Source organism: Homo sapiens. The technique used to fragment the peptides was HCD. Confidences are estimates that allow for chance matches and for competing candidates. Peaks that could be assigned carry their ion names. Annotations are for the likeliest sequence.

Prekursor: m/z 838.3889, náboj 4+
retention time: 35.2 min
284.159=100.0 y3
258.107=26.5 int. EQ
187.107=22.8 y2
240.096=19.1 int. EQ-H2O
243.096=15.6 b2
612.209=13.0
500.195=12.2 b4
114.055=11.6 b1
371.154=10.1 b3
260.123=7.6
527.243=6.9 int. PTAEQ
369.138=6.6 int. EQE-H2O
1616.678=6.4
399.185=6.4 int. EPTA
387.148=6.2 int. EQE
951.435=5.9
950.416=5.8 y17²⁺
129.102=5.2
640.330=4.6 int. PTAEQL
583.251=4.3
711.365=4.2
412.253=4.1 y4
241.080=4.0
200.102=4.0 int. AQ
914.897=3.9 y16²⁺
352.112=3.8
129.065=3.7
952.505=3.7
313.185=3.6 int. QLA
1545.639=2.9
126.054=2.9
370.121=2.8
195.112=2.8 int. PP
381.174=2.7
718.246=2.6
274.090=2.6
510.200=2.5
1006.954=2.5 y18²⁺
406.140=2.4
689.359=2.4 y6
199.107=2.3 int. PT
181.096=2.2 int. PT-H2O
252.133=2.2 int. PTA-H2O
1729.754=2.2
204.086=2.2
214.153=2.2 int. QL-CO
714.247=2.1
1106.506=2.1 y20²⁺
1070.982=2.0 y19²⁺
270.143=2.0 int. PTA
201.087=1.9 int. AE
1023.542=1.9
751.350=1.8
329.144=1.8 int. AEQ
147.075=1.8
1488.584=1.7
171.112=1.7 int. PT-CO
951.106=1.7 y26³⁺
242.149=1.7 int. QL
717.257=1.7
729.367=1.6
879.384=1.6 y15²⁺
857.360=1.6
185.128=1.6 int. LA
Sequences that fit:
#1 [Acetyl]-AEQEPTAEQLAQIAAENEEDEHSVNYKPPA (probable)
Chemical formula: C142H216N38O56 | Calculated mass: 3349.5222 Da | Backbone bonds with an ion: 14 of 29 | Protein: Rho GDP-dissociation inhibitor 1 (ARHGDIA, P52565) | Location: 2-31 | Precursor neutral mass: 3349.526 Da